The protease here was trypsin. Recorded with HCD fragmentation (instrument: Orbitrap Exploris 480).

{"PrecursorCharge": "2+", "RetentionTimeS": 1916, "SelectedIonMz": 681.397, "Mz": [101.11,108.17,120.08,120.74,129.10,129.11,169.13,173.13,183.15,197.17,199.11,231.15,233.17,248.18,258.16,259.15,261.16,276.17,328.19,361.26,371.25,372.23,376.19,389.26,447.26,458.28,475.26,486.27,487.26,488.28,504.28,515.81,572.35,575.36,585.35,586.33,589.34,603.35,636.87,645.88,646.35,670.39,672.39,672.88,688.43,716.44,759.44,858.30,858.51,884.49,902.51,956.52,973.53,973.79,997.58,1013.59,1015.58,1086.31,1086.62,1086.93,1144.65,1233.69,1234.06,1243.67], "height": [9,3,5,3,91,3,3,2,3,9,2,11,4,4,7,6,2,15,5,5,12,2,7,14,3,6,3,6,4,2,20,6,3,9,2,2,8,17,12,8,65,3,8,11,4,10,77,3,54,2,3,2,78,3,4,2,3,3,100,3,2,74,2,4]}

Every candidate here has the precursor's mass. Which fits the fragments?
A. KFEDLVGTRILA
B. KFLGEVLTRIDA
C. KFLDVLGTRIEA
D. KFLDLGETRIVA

It's C: KFLDVLGTRIEA. b and y ions matched: 4 for A, 6 for B, 16 for C and 8 for D.

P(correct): 99%
Peak identities:
101.11 → a1
120.08 → immonium F
233.17 → FL-CO internal
248.18 → a2
258.16 → b2-H2O
259.15 → b2-NH3
261.16 → FL internal
276.17 → b2
328.19 → LDV internal
361.26 → a3
371.25 → b3-H2O
372.23 → b3-NH3
376.19 → FLD internal
389.26 → b3
475.26 → FLDV internal
486.27 → b4-H2O
487.26 → b4-NH3
488.28 → y4
504.28 → b4
515.81 → b9 2+
572.35 → b10 2+
575.36 → a5
585.35 → b5-H2O
586.33 → b5-NH3
589.34 → y5
603.35 → b5
636.87 → b11 2+
646.35 → y6
672.39 → prec-H2O 2+
672.88 → prec-NH3 2+
716.44 → b6
759.44 → y7
858.51 → y8
973.53 → y9
1086.62 → y10
1233.69 → y11